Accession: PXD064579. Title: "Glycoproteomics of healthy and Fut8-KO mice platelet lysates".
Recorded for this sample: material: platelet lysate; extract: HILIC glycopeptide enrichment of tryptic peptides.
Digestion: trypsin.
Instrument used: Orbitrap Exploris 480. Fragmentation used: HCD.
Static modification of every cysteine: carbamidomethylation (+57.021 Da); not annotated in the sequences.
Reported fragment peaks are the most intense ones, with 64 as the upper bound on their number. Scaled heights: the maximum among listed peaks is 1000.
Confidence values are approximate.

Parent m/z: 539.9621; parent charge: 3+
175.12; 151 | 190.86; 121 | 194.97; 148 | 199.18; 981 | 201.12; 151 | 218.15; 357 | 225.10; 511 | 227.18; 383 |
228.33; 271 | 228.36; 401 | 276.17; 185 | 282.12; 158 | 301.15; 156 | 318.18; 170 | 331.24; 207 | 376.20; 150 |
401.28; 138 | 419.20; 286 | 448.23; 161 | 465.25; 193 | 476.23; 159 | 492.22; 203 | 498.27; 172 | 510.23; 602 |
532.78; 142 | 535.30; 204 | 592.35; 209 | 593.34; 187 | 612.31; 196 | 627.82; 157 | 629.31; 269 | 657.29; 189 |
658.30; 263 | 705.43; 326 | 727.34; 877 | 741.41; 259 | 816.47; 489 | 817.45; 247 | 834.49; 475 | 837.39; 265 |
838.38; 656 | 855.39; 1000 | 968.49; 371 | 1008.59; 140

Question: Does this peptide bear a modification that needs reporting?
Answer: No, none.

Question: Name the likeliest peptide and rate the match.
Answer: HSGIDFKQLNFLAK
Confidence: 99%

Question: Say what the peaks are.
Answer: 218.15 y2; 331.24 y3; 592.35 y5; 705.43 y6; 225.10 b2; 282.12 b3; 510.23 b5; 201.12 y2-NH3; 816.47 y7-NH3; 492.22 b5-H2O; 448.23 b8-H2O^2+

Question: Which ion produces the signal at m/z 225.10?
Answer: The m/z 225.10 peak is b2, meaning the first 2 residues (HS), charge 1+.

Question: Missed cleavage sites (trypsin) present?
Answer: The chain stayed uncut after K7, which makes 1.

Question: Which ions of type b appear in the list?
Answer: b2, b3 and b5.